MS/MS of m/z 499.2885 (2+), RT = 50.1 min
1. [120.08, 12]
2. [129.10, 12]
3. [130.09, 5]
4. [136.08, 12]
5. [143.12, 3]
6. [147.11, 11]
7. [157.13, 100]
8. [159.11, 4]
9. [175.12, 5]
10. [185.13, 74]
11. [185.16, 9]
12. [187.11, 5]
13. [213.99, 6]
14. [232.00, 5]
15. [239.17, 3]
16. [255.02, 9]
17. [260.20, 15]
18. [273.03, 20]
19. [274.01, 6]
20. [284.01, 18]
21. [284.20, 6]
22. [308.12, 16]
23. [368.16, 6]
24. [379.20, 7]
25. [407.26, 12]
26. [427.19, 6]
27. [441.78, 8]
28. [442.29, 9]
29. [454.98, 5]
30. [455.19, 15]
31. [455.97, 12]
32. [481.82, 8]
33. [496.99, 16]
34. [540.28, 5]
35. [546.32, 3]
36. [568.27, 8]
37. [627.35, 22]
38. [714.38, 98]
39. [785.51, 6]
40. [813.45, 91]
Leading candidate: ALVSGYFLK
Confidence: 99%
Modifications: none
Monoisotopic mass: 996.5644 Da
Intensity explained: 75%
Bonds covered: 6 of 8
Source protein: ATP-dependent RNA helicase homolog DQX1 (DQX1, Q8TE96)
Protein positions: 594-602
Species: Homo sapiens
Order not fixed by the main ion series: A1-L2, G5-Y6
Matched peaks: 120.08 Imm-F | 129.10 y1-H2O | 130.09 y1-NH3 | 136.08 Imm-Y | 147.11 y1 | 157.13 a2 | 159.11 int(VS-CO) | 185.13 b2 | 187.11 int(VS) | 260.20 y2 | 284.20 b3 | 308.12 int(SGY) | 368.16 int(GYF) | 407.26 y3 | 455.19 int(SGYF) | 627.35 y5 | 714.38 y6 | 813.45 y7

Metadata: The origin of the sample is Homo sapiens. Cleavage enzyme: trypsin. Ions fragmented via HCD.